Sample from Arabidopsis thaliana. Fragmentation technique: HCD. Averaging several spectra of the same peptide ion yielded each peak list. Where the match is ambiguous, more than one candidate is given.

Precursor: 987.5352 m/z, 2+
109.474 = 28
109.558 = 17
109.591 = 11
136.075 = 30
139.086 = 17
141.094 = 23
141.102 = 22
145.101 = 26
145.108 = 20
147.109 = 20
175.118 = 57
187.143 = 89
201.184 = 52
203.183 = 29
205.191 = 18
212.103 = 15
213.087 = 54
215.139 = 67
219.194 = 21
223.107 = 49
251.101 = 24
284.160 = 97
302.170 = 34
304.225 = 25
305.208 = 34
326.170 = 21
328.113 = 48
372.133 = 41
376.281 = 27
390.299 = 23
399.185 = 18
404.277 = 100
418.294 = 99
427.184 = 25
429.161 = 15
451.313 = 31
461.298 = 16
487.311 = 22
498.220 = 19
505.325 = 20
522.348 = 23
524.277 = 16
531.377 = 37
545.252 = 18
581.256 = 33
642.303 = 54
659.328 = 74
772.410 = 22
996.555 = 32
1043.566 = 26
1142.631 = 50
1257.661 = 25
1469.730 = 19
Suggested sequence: (+304.21)-VTPDDVATVIPNC(+57.02)LR
Conf.: 99%
Molecular formula: C78[13C]7H144N23[15N]O27S; Calculated monoisotopic mass: 1973.0559 Da; Bond coverage: 8 of 14; Taxon: Arabidopsis thaliana; Order not fixed by the main ion series: P3-D4, A7-V9, P11-L14
Labelled peaks:
175.118 y1
659.328 y5
772.410 y6
1043.566 y9
1142.631 y10
1257.661 y11
1469.730 y13
404.277 b1
505.325 b2
545.252 y4-NH3
642.303 y5-NH3
487.311 b2-H2O
376.281 a1
328.113 int(PDD)
372.133 int(PNC(+57.02))
427.184 int(PDDV)
429.161 int(TPDD)
498.220 int(PDDVA)
305.208 cleaved tag